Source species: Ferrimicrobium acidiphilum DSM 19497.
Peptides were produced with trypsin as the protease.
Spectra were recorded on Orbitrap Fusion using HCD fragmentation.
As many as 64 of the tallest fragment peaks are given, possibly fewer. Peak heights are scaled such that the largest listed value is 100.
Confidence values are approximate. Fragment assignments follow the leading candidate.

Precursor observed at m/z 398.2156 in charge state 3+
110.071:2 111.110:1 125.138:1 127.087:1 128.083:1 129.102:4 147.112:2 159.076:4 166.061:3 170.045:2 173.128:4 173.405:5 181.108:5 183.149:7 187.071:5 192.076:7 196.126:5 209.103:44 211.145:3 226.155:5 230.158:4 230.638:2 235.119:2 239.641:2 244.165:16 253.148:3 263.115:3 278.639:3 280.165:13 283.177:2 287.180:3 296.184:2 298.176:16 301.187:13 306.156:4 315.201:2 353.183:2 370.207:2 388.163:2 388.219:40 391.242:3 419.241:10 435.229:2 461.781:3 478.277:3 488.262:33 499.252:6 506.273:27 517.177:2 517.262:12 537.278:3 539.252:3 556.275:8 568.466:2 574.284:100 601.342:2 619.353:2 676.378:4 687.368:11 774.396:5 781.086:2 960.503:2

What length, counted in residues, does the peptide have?
12 residues.

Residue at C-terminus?
K = lysine.

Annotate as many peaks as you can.
147.112: y1 +K, 244.165: y2 +P, 301.187: y3 +G, 388.219: y4 +S, 517.262: y5 +E, 574.284: y6 +G, 687.368: y7 +L, 774.396: y8 +S, 209.103: b2 +AH, 306.156: b3 +P, 419.241: b4 +I, 506.273: b5 +S, 619.353: b6 +L, 676.378: b7 +G, 129.102: y1-H2O, 226.155: y2-H2O, 283.177: y3-H2O, 370.207: y4-H2O, 499.252: y5-H2O, 556.275: y6-H2O, 278.639: y6-H2O++, 488.262: b5-H2O, 601.342: b6-H2O, 181.108: a2, 478.277: a5, 159.076: internal-GE-CO, 183.149: internal-PI-CO, 187.071: internal-GE, 211.145: internal-PI, 235.119: internal-HP, 280.165: internal-PIS-H2O, 298.176: internal-PIS, 110.071: immonium H

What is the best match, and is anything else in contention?
AHPISLGESGPK - 0.99

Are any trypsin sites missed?
None.

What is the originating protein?
D-alanyl-D-alanine carboxypeptidase (FEAC_08450, A0A0D8FWD0), residues 118 to 129.